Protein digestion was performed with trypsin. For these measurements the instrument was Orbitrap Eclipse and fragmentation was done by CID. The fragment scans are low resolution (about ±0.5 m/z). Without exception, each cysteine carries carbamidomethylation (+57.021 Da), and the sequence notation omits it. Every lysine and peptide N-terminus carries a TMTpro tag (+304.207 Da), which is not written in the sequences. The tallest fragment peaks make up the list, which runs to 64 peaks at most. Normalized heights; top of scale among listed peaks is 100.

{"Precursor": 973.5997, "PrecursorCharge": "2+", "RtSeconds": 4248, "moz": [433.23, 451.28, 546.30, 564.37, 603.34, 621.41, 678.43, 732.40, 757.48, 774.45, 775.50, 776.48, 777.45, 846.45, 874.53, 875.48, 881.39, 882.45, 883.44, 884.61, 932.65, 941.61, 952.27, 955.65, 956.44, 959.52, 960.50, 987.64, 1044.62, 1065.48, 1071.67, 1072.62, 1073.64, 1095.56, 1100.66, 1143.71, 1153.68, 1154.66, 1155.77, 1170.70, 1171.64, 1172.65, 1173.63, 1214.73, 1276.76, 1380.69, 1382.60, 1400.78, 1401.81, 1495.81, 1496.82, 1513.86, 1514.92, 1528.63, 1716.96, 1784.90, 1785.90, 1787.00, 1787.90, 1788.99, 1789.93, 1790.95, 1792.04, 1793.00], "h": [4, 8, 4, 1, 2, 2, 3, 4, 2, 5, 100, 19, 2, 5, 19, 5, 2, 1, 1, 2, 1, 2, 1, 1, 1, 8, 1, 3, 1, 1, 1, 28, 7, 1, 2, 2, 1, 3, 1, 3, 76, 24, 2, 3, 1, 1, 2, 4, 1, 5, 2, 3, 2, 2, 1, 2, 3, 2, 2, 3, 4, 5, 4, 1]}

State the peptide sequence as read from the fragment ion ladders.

A precursor at m/z 973.5997 with charge 2+ means a neutral mass of 1945.185 Da.

The y ions, taken from the C-terminus, build up from water plus a proton (19.018):
y1 451.28: +432.26 = K(+304.21)
y2 564.37: +113.09 = L/I
y3 621.41: +57.04 = G
y4 678.43: +57.02 = G
y5 775.50: +97.07 = P
y6 874.53: +99.03 = V
y7 987.64: +113.11 = L/I
y9 1214.73: +227.09 = a gap (could be A + R, or L/I + N, or Q + V, in either order)
y ion 1400.78: +186.05 = a gap (could be W, or A + D, or E + G, or S + V, in either order)
y ion 1513.86: +113.08 = L/I
Last y ion to MH+: 432.33 = Q with the terminal +304.21

Reading from the N-terminal end, the b series starts at a proton (1.007):
b2 546.30: +545.29 = a gap (could be L/I + Q, after taking off the terminal +304.21, in either order)
b ion 732.40: +186.10 = a gap (could be W, or A + D, or E + G, or S + V, in either order)
b ion 846.45: +114.05 = N
b ion 959.52: +113.07 = L/I
b ion 1072.62: +113.10 = L/I
b ion 1171.64: +99.02 = V
b ion 1495.81: +324.17 = residues left unassigned
Delta mass, final b ion to full peptide (MH+ minus water): 432.37 = K(+304.21)

Sequence with mass gaps: QL{186.10}NLLVPGGLK. I and L are not distinguished.

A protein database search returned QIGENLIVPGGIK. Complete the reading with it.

GE accounts for the 186.10 gap (calc. 186.064).
The peptide's calculated mass is 1945.186 Da.

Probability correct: 0.99
Peak annotations:
mz,ion
451.28,y1
546.30,b2
564.37,y2
621.41,y3
678.43,y4
732.40,b4
775.50,y5
776.48,y5 isotope
846.45,b5
874.53,y6
875.48,y6 isotope
959.52,b6
960.50,b6 isotope
987.64,y7
1072.62,b7
1073.64,b7 isotope
1154.66,b8-NH3
1155.77,b8-NH3 isotope
1171.64,b8
1172.65,b8 isotope
1214.73,y9
1400.78,y11
1401.81,y11 isotope
1495.81,b12
1513.86,y12
1514.92,y12 isotope